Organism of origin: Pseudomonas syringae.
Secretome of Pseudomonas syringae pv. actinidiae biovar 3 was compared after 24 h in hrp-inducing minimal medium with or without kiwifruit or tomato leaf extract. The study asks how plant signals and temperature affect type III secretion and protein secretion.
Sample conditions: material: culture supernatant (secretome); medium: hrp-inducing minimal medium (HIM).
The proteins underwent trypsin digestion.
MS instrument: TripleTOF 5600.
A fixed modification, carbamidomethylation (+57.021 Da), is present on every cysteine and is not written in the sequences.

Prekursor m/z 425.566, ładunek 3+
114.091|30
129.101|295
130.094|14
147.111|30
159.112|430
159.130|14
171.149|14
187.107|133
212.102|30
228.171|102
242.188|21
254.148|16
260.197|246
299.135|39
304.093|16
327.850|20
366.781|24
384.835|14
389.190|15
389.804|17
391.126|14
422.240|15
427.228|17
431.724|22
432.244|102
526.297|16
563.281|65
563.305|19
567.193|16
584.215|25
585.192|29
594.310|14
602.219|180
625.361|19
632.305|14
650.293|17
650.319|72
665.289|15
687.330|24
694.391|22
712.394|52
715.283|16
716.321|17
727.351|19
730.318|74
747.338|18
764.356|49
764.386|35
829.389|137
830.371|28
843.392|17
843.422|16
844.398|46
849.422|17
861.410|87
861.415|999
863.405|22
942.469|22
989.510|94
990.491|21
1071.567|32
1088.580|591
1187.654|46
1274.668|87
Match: SVVKPNSMGDIK (confidence 99%)
Mods: none | Calculated monoisotopic mass: 1273.6700 Da | Backbone bonds with an ion: 10 of 11 | Protein: OmpA family protein (YA0595_07895, A0AAW4DW74) | Location: 243-254 | Species: Pseudomonas syringae
Annotation: [(129.101, "y(1)-H2O+"), (147.111, "y(1)+"), (159.112, "a(2)+"), (187.107, "b(2)+"), (212.102, "PN internal"), (228.171, "VK internal"), (242.188, "y(2)-H2O+"), (260.197, "y(2)+"), (299.135, "PNS internal"), (304.093, "MGD internal"), (391.126, "SMGD internal"), (427.228, "KPNS internal"), (432.244, "y(4)+"), (563.281, "y(5)+"), (602.219, "PNSMGD internal"), (625.361, "b(6)+"), (632.305, "y(6)-H2O+"), (650.319, "y(6)+"), (694.391, "b(7)-H2O+"), (712.394, "b(7)+"), (747.338, "y(7)-NH3+"), (764.356, "y(7)+"), (843.392, "y(8)-H2O+"), (844.398, "y(8)-NH3+"), (861.415, "y(8)+"), (989.510, "y(9)+"), (1071.567, "y(10)-NH3+"), (1088.580, "y(10)+"), (1187.654, "y(11)+"), (1274.668, "precursor+")]